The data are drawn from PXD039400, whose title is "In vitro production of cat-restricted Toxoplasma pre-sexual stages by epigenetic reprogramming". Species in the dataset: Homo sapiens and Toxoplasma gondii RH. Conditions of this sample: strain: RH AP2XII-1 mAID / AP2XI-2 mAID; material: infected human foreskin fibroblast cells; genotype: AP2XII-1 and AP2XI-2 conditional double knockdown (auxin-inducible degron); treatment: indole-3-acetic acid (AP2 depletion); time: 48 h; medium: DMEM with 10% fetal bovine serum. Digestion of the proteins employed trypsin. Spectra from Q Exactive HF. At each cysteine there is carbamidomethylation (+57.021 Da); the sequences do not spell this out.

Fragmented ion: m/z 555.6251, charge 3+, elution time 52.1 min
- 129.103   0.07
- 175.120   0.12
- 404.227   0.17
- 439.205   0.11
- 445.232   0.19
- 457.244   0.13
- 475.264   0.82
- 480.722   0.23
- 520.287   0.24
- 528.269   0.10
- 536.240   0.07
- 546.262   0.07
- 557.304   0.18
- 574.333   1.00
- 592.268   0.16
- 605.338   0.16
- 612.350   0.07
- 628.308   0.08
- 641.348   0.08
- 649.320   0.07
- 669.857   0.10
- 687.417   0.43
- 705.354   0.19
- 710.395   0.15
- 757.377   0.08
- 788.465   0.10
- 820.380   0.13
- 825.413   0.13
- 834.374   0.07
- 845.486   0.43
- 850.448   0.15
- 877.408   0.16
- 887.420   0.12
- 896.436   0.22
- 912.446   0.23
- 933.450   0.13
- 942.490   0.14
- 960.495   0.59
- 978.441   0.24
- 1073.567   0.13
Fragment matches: 175.120 = y1, 404.227 = y3, 439.205 = b8^2, 445.232 = b4, 475.264 = y4, 480.722 = b9-18^2, 528.269 = b5-64, 557.304 = y5-17, 574.333 = y5, 592.268 = b5, 687.417 = y6, 705.354 = b6, 788.465 = y7, 820.380 = b7, 845.486 = y8, 877.408 = b8, 978.441 = b9
Ranking:
* AHVHM(ox)LN(deam)GTLVATQR | high
Molecular formula: C70H117N23O22S
Calculated monoisotopic mass: 1663.8464 Da
Bond coverage: 10 of 14
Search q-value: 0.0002
Protein match: serine--tRNA ligase (BN1205_000670, B6KHT7)
Residues: 422-436
Species: Toxoplasma gondii
Neutral mass: 1663.853 Da
Residues whose order the peaks leave open: A1-H4, T13-Q14